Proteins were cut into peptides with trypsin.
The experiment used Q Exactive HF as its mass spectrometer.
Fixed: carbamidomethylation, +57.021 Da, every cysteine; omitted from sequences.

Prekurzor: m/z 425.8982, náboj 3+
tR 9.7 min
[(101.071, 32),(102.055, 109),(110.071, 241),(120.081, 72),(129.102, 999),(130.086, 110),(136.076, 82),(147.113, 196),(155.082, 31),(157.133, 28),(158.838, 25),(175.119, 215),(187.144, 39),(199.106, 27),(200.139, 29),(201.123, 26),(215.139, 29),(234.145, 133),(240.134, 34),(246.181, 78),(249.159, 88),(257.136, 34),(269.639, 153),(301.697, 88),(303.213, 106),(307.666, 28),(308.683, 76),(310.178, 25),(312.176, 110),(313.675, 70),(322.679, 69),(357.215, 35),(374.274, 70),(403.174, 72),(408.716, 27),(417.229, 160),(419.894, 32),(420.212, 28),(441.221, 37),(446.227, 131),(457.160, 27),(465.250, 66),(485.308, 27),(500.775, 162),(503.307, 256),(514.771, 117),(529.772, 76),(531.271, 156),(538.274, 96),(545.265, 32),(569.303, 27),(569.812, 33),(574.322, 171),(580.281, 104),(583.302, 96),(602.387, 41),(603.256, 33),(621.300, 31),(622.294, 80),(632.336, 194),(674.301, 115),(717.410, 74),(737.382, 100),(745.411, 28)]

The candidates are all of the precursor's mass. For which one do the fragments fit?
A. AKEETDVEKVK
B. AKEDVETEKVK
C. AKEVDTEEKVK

(A)
In terms of matched b and y ions, the counts are 8 for A, 4 for B and 4 for C.

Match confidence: 99%
Labelled peaks:
imm E: 102.06
y1-H2O: 129.10
y1-NH3: 130.09
y1: 147.11
b2: 200.14
y2: 246.18
y5++: 301.70
y3: 374.27
p-H2O+++: 419.89
y8-H2O++: 465.25
y4-H2O: 485.31
y9-H2O++: 529.77
y5: 602.39
b6: 674.30
y6: 717.41